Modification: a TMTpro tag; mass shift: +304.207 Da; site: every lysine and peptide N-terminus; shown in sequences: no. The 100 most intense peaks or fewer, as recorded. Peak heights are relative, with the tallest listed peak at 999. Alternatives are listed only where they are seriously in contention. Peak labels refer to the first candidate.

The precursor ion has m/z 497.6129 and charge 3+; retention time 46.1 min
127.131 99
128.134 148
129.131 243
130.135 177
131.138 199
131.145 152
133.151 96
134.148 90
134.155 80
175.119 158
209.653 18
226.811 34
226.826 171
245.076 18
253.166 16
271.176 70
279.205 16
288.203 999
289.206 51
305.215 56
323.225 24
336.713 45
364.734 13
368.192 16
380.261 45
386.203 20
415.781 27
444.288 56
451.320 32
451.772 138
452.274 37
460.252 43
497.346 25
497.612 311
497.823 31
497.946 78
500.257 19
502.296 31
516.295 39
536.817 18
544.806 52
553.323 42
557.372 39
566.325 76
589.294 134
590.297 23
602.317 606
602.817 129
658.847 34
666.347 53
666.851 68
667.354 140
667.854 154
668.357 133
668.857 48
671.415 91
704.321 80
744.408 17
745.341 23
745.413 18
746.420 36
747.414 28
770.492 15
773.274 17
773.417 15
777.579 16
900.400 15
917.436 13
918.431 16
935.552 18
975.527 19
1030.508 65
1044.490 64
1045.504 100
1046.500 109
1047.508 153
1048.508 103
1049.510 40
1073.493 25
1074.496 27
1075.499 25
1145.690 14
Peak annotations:
  175.12 y1 +R
  288.20 y2 +L
  460.25 y4 +GD
  589.29 y5 +E
  704.32 y6 +D
  917.44 y8 +NV
  1030.51 y9 +L
  451.77 b5^2+
  516.30 b6^2+ +E
  544.81 b7^2+ +G
  602.32 b8^2+ +D
  271.18 y2-NH3
  386.20 y3-NH3
  900.40 y8-NH3
  557.37 b2-NH3
  671.42 b3-NH3
  497.61 precursor^3+
  245.08 int. DE
  305.22 whole tag
  127.13 tag reporter
  128.13 tag reporter
  129.13 tag reporter
  130.14 tag reporter
  131.14 tag reporter
  131.15 tag reporter
  133.15 tag reporter
  134.15 tag reporter
  134.16 tag reporter
  289.21 y2 iso1
  452.27 b5^2+ iso1
  497.95 precursor^3+ iso1
  590.30 y5 iso1
  602.82 b8^2+ iso1
Possible peptides:
#1 RLNVDEGDLR - firm
Chemical formula: C56[13C]7H108N18[15N]2O21; Theoretical neutral mass: 1489.8173 Da; Precursor mass error: -0.3 ppm; Explained intensity: 67%; Backbone bonds with an ion: 8 of 9; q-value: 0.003; Protein: Putative GTP cyclohydrolase, riboflavin biosynthesis (Bd1533, Q6MMU0); Protein positions: 179-188; Species: Bdellovibrio bacteriovorus; Order not fixed by the main ion series: N3-V4

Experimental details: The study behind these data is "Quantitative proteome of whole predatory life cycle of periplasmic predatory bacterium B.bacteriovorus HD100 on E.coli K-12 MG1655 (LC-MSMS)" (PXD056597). The biological material was derived from Bdellovibrio bacteriovorus HD100. Sample conditions: strain: HD100 and K-12 MG1655; material: cell pellet; genotype: wild type; medium: Ca/HEPES buffer. The proteins underwent trypsin digestion. The experiment used Orbitrap Fusion Lumos as its mass spectrometer.